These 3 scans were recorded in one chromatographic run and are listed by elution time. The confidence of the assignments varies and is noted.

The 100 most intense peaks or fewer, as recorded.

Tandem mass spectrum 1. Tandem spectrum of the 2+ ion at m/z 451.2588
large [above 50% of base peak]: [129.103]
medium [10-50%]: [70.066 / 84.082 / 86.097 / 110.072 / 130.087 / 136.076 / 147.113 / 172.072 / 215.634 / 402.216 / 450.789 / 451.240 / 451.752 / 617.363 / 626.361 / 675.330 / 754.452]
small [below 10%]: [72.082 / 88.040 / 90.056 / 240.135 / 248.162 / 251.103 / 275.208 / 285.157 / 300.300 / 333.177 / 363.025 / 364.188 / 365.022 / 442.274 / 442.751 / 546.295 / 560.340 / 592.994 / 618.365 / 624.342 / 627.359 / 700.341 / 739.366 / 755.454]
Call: NGLGPSKTK
Certainty: 80%
Lower-ranked matches: anything else - 20%
Fragment matches: 70.066 = P immonium, 84.082 = K-17 immonium, 86.097 = L/I immonium, 129.103 = y1-18, 130.087 = y1-17, 147.113 = y1, 172.072 = b2, 248.162 = y2, 285.157 = b3, 442.751 = precursor-17^2+, 560.340 = y5, 617.363 = y6, 618.365 = y6 isotope

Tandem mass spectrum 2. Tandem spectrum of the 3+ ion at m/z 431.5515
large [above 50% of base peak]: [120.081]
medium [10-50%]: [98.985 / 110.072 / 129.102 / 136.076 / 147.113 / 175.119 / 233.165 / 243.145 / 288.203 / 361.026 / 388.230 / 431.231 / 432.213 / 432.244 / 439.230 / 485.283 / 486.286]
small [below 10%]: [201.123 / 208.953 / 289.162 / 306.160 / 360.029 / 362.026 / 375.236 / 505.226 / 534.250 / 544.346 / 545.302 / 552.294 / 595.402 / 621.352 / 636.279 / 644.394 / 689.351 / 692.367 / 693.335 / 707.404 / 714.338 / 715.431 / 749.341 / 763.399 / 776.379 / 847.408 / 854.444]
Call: no peptide assigned

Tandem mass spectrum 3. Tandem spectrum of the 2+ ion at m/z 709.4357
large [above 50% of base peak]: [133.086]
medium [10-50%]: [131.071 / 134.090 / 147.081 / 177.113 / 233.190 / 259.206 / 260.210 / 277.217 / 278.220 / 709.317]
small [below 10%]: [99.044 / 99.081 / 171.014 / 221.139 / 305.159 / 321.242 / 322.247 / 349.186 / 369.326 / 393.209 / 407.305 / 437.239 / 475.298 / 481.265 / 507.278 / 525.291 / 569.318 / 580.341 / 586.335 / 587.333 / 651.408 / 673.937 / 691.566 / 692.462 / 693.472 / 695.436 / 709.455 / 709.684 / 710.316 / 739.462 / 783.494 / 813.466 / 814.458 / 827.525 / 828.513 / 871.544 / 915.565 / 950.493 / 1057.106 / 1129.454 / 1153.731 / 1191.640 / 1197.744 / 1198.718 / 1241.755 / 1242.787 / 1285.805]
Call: none found

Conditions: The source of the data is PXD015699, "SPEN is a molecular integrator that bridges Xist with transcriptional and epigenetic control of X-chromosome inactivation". organism=Mus musculus. Conditions of this sample: material: nuclear extract; extract: GFP-trap immunoprecipitate. Enzymatic digestion was performed using trypsin. Spectra were recorded on Q Exactive HF-X using HCD fragmentation.